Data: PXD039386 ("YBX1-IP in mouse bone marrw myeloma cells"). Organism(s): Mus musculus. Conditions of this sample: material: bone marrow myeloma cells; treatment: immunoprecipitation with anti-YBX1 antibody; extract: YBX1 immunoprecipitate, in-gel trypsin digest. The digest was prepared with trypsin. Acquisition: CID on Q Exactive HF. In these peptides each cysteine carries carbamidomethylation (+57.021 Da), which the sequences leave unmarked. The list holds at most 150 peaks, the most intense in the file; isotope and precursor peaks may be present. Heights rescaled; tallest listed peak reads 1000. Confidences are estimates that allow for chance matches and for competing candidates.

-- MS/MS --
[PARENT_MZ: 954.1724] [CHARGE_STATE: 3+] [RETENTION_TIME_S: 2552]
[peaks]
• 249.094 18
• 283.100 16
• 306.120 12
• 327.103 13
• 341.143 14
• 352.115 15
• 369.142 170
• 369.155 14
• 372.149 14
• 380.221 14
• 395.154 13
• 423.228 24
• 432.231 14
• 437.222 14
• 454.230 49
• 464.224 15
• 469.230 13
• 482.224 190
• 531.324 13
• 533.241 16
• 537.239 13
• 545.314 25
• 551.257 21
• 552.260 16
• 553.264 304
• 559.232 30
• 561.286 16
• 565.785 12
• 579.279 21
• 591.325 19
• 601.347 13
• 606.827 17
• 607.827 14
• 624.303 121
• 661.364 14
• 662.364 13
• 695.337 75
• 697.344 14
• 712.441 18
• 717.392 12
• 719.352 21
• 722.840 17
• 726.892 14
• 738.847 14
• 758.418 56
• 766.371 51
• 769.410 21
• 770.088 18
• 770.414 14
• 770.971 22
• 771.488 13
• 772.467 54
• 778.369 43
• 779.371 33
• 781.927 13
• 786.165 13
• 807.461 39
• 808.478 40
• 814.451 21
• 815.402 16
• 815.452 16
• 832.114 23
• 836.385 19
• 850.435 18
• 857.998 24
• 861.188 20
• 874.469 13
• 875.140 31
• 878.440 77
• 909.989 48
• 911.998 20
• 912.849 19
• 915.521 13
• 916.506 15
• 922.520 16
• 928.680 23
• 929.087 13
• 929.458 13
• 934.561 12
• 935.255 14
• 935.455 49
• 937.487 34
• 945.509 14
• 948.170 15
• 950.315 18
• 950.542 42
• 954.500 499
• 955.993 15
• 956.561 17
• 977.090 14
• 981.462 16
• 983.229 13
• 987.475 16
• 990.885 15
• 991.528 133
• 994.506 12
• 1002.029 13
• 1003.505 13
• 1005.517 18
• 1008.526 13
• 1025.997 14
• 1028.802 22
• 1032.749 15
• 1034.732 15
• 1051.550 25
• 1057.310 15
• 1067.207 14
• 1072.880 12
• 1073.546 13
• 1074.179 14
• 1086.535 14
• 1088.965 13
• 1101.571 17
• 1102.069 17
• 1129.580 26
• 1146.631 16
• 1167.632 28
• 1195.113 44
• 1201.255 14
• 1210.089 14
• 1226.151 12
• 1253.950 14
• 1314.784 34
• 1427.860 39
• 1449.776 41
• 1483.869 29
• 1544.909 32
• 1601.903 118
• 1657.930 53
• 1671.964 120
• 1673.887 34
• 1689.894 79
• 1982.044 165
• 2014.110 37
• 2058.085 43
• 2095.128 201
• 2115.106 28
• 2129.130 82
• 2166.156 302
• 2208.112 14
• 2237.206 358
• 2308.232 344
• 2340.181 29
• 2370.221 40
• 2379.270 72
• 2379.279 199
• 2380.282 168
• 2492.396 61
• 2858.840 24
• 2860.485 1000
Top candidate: [Gln->pyro-Glu]-QQELAAAALYQQLQHQHFLQLVGSR [very likely, 90%]
Bond coverage: 15 of 24; Protein's organism: Mus musculus; Order not shown by the fragments: Q1-Q2, H15-F18, L21-R25
Marked peaks: 341.143 (a3), 352.115 (b3-NH3), 369.142 (b3), 454.230 (a4), 464.224 (b4-H2O), 482.224 (b4), 531.324 (y5), 553.264 (b5), 624.303 (b6), 661.364 (y11^2+), 695.337 (b7), 766.371 (b8), 772.467 (y7), 781.927 (y13^2+), 874.469 (y23^3+), 909.989 (y15^2+), 948.170 (parent-H2O^3+), 991.528 (y16^2+), 1101.571 (b19^2+), 1102.069 (b19^2+ M+1), 1167.632 (y10-NH3), 1449.776 (y12), 1673.887 (y14-NH3), 1982.044 (y16), 2095.128 (y17), 2166.156 (y18), 2237.206 (y19), 2308.232 (y20), 2379.270 (y21), 2380.282 (y21 M+1), 2492.396 (y22), 2860.485 (parent)